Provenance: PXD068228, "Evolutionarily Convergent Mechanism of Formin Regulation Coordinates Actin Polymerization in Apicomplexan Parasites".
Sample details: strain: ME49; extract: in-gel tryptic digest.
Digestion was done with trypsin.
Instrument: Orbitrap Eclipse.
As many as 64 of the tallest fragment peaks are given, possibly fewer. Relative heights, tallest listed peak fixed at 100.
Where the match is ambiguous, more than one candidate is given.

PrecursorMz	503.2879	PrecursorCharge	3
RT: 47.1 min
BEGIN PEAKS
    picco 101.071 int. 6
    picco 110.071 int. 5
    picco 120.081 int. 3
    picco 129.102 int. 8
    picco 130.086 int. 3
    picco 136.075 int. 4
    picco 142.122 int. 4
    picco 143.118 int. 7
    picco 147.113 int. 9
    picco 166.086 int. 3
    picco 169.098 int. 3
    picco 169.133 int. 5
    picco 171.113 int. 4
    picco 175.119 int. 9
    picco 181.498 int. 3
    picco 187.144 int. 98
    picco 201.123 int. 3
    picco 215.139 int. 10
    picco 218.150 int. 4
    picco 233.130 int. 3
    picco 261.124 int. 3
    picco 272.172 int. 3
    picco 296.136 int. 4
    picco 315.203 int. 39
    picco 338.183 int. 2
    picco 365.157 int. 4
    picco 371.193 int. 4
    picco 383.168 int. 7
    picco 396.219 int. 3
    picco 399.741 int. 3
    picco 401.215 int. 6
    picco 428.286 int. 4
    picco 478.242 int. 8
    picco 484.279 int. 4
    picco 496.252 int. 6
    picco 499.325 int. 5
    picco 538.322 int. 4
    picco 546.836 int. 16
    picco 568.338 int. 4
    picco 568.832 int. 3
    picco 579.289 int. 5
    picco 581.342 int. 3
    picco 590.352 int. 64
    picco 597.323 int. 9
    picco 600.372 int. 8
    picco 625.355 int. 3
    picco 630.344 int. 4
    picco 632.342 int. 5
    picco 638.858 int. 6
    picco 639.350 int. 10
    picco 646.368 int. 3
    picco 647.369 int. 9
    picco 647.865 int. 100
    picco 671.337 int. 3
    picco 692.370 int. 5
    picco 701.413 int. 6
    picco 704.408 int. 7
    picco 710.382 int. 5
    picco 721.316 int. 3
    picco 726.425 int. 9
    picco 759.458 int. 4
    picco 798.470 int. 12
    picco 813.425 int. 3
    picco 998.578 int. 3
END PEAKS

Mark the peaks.
y1 = 147.113, y2 = 218.150, y3 = 315.203, y4 = 428.286, y5 = 499.325, y6 = 600.372, y7 = 701.413, y8 = 798.470, y8^2+ = 399.741, y10 = 998.578, y13^2+ = 647.369, b2 = 215.139, b7 = 710.382, b12^2+ = 597.323, y1-H2O = 129.102, y1-NH3 = 130.086, y2-NH3 = 201.123, b6-H2O = 579.289, b7-H2O = 692.370, a2 = 187.144, int LG-CO = 143.118, int PA = 169.098, int LG = 171.113, int GTH = 296.136, int HSL = 338.183, int PTTA = 371.193, int GTHS = 383.168, int PTTAL = 484.279, imm(H) = 110.071

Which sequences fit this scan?
TLGTHSLPTTALPAK
Confidence: 0.99

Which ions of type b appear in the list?
b2, b7 and b12.

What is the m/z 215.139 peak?
m/z 215.139 is b2: the first 2 residues (TL), charge 1+.

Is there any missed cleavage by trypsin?
None present.